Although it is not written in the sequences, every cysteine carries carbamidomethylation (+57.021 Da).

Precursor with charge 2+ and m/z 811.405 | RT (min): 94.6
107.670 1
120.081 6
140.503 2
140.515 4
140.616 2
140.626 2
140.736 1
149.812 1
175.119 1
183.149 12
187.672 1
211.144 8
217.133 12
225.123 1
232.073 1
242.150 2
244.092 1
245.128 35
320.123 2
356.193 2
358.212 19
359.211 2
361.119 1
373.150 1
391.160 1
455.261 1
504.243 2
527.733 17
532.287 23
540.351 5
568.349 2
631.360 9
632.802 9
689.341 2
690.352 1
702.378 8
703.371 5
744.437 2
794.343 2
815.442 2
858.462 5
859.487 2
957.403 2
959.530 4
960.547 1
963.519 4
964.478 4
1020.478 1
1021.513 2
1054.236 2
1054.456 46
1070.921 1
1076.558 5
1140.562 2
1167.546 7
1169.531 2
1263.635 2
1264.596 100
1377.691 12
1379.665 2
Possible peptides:
1) FPIPLPYCWLCR	very strong, 99%
PTMs: only the fixed ones
Chemical formula: C78H112N18O16S2
Explained intensity: 71%
Bonds covered: 7 of 11
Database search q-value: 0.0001
Protein match: Pulmonary surfactant-associated protein B (SFTPB, P07988)
Location: 201-212
Taxon: Homo sapiens
Specificity: one end was not made by the enzyme
Order not fixed by the main ion series: F1-P2, C8-C11
Assigned peaks: 1264.596 = y9 | 1054.456 = y7 | 245.128 = b2 | 358.212 = b3 | 527.733 = y7^2 | 1377.691 = y10 | 217.133 = a2 | 183.149 = int PI-CO | 632.802 = y9^2 | 211.144 = int PI | 1167.546 = y8 | 120.081 = imm. F | 540.351 = a5 | 568.349 = b5 | 689.341 = y10^2 | 794.343 = y5 | 957.403 = y6 | 175.119 = y1 | 455.261 = b4

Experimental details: This one is from Homo sapiens. Sample details: material: tracheal aspirate; clinical group: intubated premature infant with lung injury. Digestion enzyme: trypsin. Spectra were recorded on Q Exactive using HCD fragmentation.